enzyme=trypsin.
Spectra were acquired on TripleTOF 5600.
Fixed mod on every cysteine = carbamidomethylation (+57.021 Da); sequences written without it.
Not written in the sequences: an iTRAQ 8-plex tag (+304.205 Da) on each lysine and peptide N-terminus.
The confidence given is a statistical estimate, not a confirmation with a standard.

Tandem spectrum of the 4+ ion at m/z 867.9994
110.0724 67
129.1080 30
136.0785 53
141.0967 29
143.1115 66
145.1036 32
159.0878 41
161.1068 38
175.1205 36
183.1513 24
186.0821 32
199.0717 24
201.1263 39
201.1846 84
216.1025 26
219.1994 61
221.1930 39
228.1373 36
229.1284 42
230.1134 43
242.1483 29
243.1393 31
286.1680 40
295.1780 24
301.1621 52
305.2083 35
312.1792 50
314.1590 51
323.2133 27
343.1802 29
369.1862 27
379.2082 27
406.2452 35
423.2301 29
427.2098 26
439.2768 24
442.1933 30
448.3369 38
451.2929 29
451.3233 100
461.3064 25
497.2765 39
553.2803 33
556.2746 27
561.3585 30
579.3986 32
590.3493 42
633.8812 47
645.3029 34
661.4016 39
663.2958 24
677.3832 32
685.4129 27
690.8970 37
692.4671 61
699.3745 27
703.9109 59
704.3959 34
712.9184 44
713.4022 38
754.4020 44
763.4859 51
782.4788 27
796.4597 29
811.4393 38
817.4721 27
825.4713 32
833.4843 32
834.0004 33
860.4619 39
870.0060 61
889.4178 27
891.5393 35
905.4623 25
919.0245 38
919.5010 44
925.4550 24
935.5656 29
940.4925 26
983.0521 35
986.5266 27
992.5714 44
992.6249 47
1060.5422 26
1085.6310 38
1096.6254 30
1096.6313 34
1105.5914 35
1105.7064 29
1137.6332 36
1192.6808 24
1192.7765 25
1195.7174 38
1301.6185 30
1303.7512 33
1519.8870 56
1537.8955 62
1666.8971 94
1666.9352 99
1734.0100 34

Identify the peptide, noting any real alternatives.
1) TKEEVAGTLEAVQAIQSITQALQK - almost certain

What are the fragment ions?
ion	m/z
int. AGT	230.1134
whole tag	305.2083
y1	451.3233
y2-H2O	561.3585
b6^2	633.8812
y3	692.4671
b8-H2O^2	703.9109
b8-NH3^2	704.3959
b8^2	712.9184
y4	763.4859
b10-NH3^2	825.4713
y5	891.5393
b12^2	919.0245
b13^2	983.0521
b4	1096.6313
y7	1105.7064
y19^2	1137.6332
b5	1195.7174
y9-NH3	1303.7512
b9-H2O	1519.8870
b9	1537.8955
b10	1666.9352

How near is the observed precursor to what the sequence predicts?
Against the calculated m/z of 868.0065, the error is -8.1 ppm.